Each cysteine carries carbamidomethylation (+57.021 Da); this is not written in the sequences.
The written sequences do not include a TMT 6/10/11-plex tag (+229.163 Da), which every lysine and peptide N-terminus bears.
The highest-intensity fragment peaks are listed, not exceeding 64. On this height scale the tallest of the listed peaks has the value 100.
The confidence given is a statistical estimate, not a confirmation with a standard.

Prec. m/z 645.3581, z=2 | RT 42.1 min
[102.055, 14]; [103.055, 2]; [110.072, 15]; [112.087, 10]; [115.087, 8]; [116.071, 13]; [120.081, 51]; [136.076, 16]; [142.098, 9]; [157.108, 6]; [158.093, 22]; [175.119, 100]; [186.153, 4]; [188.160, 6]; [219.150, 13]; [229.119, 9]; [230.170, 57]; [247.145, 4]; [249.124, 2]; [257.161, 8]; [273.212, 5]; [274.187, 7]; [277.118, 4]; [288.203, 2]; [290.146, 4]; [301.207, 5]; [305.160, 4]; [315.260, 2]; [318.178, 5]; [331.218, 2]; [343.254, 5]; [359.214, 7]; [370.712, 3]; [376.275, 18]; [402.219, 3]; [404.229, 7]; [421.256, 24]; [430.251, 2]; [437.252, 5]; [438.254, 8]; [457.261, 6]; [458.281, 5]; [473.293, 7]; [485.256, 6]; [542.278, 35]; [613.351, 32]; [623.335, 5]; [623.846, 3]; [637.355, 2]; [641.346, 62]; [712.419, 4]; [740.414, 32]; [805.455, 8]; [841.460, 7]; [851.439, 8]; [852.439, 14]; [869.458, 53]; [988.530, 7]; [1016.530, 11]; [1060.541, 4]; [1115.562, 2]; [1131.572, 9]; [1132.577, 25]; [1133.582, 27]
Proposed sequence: DGT[-18.0106]GVVEFVR
Certainty: about even, 60%
Also possible: D[-18.0106]GTGVVEFVR - less likely, 30%
The fragments leave the site open.
Organism: Mus musculus
Fragment annotation (first sequence): 175.12 y(1); 274.19 y(2); 421.26 y(3); 805.46 y(7); 402.22 b(2); 485.26 b(3); 542.28 b(4); 641.35 b(5); 740.41 b(6); 869.46 b(7); 1016.53 b(8); 157.11 y(1)-18; 158.09 y(1)-17; 257.16 y(2)-17; 404.23 y(3)-17; 623.34 b(5)-18; 851.44 b(7)-18; 457.26 a(3); 613.35 a(5); 712.42 a(6); 841.46 a(7); 988.53 a(8); 219.15 FV-28 internal; 229.12 VE internal; 247.15 FV internal; 249.12 EF-28 internal; 277.12 EF internal; 102.06 immonium E; 112.09 immonium R-17; 120.08 immonium F; 230.17 whole tag

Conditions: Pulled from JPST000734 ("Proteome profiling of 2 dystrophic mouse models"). The sample originates from Mus musculus. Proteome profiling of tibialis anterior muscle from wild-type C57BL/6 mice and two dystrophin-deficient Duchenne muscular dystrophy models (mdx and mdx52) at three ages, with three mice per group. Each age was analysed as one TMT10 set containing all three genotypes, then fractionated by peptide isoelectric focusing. Sample details: strain: C57BL/6 background; material: tibialis anterior muscle; health: mixed: healthy and Duchenne muscular dystrophy models; time: 16 weeks of age; multiplexed genotypes: wild type, mdx, mdx52 (3 mice each); fraction: IEF fraction 31. The digesting enzyme was trypsin. Spectra from Q Exactive, fragmentation method HCD.